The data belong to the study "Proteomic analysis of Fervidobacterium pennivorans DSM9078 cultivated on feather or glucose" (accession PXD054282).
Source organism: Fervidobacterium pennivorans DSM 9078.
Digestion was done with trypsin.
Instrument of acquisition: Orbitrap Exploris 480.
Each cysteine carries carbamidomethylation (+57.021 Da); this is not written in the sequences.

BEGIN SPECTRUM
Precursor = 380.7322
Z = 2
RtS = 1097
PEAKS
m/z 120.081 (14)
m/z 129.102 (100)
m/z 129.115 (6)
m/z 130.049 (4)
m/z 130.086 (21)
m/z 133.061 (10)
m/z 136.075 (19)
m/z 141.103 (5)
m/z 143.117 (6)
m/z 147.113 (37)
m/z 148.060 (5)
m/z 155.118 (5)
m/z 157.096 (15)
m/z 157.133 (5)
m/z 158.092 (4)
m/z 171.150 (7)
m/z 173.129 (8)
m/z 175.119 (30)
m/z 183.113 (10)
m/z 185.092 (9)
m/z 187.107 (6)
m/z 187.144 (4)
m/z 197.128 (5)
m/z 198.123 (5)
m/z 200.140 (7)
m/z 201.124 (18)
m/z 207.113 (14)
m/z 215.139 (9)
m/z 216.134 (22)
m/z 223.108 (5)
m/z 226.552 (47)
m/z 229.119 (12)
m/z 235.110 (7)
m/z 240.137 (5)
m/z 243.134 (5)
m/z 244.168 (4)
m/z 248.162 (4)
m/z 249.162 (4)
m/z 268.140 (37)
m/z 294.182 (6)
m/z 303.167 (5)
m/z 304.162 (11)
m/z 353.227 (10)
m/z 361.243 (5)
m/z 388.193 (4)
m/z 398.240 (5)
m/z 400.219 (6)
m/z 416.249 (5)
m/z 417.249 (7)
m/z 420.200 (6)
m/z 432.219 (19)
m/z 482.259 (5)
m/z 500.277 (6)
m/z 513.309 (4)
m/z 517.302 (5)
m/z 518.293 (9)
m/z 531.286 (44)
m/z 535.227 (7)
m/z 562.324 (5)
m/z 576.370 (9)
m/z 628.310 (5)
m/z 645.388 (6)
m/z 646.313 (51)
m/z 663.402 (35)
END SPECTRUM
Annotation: 129.102 is y1-H2O, 130.086 is y1-NH3, 147.113 is y1, 157.096 is a2, 185.092 is b2, 248.162 is y2, 361.243 is y3, 400.219 is b4, 513.309 is b5, 576.370 is y5, 645.388 is y6-H2O, 663.402 is y6
Possible peptides:
* PSSKLTK (prob. 95%)
Elemental formula: C33H61N9O11
Backbone bonds with an ion: 5 of 6
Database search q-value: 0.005
From protein: Serine-pyruvate aminotransferase/archaeal aspartate aminotransferase (Ferpe_0342, H9UAE0)
Residues: 302-308
Organism: Fervidobacterium pennivorans
Precursor neutral mass: 759.450 Da
Residues whose order the peaks leave open: S3-K4